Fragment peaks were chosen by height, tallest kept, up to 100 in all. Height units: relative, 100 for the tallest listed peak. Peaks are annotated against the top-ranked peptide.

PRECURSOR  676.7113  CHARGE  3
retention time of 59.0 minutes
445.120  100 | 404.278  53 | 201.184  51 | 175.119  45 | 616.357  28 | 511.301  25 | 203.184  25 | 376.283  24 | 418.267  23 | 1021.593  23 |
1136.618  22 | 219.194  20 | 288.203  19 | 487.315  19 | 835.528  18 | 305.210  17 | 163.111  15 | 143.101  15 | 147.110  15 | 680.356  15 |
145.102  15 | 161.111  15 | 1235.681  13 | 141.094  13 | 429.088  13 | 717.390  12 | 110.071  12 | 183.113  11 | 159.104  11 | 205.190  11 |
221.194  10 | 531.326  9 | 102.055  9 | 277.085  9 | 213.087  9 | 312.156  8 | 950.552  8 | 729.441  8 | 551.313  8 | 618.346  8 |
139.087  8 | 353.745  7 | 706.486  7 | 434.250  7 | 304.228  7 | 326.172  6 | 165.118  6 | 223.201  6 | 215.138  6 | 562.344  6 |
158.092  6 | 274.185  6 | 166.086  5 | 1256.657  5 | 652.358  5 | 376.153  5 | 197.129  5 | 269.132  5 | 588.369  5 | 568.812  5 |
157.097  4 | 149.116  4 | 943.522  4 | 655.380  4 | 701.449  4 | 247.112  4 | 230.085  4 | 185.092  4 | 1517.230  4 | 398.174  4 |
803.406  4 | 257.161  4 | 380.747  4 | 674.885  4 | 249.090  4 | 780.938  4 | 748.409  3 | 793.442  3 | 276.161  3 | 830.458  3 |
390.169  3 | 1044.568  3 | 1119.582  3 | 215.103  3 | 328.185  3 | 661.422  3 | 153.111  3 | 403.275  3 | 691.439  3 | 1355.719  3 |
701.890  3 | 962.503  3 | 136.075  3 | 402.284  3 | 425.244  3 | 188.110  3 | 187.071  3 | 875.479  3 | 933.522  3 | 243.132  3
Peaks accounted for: [(175.119, "y1 +R"), (274.185, "y2 +V"), (706.486, "y3 +K[+304.2054]"), (353.745, "y3++"), (835.528, "y4 +E"), (418.267, "y4++"), (950.552, "y5 +D"), (1021.593, "y6 +A"), (511.301, "y6++"), (1136.618, "y7 +D"), (568.812, "y7++"), (1235.681, "y8 +V"), (618.346, "y8++"), (674.885, "y9++ +I"), (404.278, "b1 +[+304.2054]-V"), (551.313, "b2 +M[+15.9949]"), (680.356, "b3 +E"), (793.442, "b4 +I"), (158.092, "y1-NH3"), (257.161, "y2-NH3"), (933.522, "y5-NH3"), (1119.582, "y7-NH3"), (487.315, "b2-CH4SO"), (616.357, "b3-CH4SO"), (729.441, "b4-CH4SO"), (376.283, "a1"), (652.358, "a3"), (655.380, "precursor-CH4SO+++"), (328.185, "IVD internal"), (390.169, "M[+15.9949]EI internal"), (661.422, "EK[+304.2054]V internal"), (748.409, "ADEK[+304.2054] internal"), (102.055, "immonium E"), (305.210, "tag ion")]
Match: [+304.2054]-VM[+15.9949]EIVDADEK[+304.2054]VR [99%]
Elemental formula: C73[13C]14H150N22[15N]2O28S | Calculated monoisotopic mass: 2027.1183 Da | Bond coverage: 11 of 11 | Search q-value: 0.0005 | From protein: FACT complex subunit (Supt16h, D4A4J0) | Order not fixed by the main ion series: none

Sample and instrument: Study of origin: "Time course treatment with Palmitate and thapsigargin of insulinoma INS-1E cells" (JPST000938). Organism(s): Rattus rattus. Rat INS-1E insulinoma cells were treated with palmitate or thapsigargin over a time course (0, 4, 16, 24 h) in biological duplicate, each set labelled with iTRAQ 8-plex. The study maps the beta-cell proteome response to lipotoxicity and ER stress. Sample details: material: INS-1E insulinoma cells; strain: INS-1E. Peptides were generated by digestion with trypsin. For these measurements the instrument was LTQ Orbitrap Velos and fragmentation was done by HCD.